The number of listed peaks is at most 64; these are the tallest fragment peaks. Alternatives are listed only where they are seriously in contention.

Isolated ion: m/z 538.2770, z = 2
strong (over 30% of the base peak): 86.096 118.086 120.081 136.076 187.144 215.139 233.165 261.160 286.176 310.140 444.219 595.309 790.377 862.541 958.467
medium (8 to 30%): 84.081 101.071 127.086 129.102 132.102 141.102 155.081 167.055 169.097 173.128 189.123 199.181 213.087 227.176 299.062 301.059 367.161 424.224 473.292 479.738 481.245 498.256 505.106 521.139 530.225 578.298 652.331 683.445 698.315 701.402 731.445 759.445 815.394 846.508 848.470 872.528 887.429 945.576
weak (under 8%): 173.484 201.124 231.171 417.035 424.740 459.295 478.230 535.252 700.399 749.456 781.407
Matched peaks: 86.096 (imm(L/I)), 790.377 (b7), 958.467 (b9), 120.081 (imm(F)), 310.140 (internal PPD), 286.176 (y3), 118.086 (y1), 233.165 (a2), 261.160 (b2), 595.309 (y6), 136.076 (imm(Y)), 367.161 (internal GPPD), 169.097 (internal PA), 652.331 (y7), 127.086 (internal GP-CO), 141.102 (internal PA-CO), 155.081 (internal GP), 815.394 (y8), 481.245 (b4), 189.123 (y2), 424.224 (b3), 213.087 (internal PD), 887.429 (b8), 578.298 (b5), 498.256 (y5), 478.230 (internal PPDPA)
Top candidate: FLYGPPDPAV
Chance of being right: 99%
Not ruled out: none
Modified residues: none
Chemical formula: C53H74N10O14
Monoisotopic mass: 1074.5386 Da
Error: +0.8 ppm
Matched intensity: 60%
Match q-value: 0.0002
Protein: Interferon regulatory factor 7 (IRF7, Q92985)
Looks chimeric with: TLLNKLYVI [z=2] - 132.102 (y1), 215.139 (b2), 231.171 (y2), 683.445 (b6), 749.456 (y6), 846.508 (b7), 862.541 (y7), 945.576 (b8)

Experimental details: Sample origin: Homo sapiens. Recorded for this sample: run type: fraction series; strain: SK-N-MC expressing HLA-A*02:01; material: cells; health: Ewing sarcoma; treatment: interferon gamma; dose: 100 IU/mL; time: 24 h; extract: HLA class I peptides (bb7.2 immunoprecipitation); fraction: 2. Peptides analyzed as is, no protease digest. Setup: Orbitrap Fusion, HCD.